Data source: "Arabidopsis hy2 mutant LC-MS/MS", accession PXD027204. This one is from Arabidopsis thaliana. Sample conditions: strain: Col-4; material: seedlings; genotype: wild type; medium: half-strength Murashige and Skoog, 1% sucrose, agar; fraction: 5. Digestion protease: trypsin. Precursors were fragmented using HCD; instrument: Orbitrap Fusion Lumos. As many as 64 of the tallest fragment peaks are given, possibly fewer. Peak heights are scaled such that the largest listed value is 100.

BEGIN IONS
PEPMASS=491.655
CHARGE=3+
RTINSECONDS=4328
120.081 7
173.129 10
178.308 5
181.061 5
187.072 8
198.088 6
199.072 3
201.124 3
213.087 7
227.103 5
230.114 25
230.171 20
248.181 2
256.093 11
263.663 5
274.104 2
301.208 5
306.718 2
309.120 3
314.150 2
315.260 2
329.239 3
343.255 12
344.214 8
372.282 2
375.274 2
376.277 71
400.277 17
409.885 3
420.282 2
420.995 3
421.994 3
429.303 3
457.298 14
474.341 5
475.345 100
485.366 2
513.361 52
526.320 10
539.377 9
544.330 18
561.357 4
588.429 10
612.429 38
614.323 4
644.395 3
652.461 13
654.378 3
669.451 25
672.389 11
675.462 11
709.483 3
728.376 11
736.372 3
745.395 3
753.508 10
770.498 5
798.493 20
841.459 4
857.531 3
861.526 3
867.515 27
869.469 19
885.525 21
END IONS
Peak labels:
376.277 y1 +K(+229.16)
475.345 y2 +V
588.429 y3 +I
675.462 y4 +S
861.526 y6 +GE
301.208 b1 +(+229.16)-A
400.277 b2 +V
513.361 b3 +L
612.429 b4 +V
669.451 b5 +G
798.493 b6 +E
885.525 b7 +S
867.515 b7-H2O
372.282 a2
485.366 a3
770.498 a6
857.531 a7
173.129 int(SI-CO)
187.072 int(GE)
201.124 int(SI)
256.093 int(GES-H2O)
274.104 int(GES)
230.171 cleaved tag
Proposed sequence: (+229.16)-AVLVGESIVK(+229.16), confident
Molecular formula: C62[13C]8H123N13[15N]2O18
Calculated monoisotopic mass: 1471.9380 Da
Matched intensity: 64%
Cleavages seen: 9 of 9
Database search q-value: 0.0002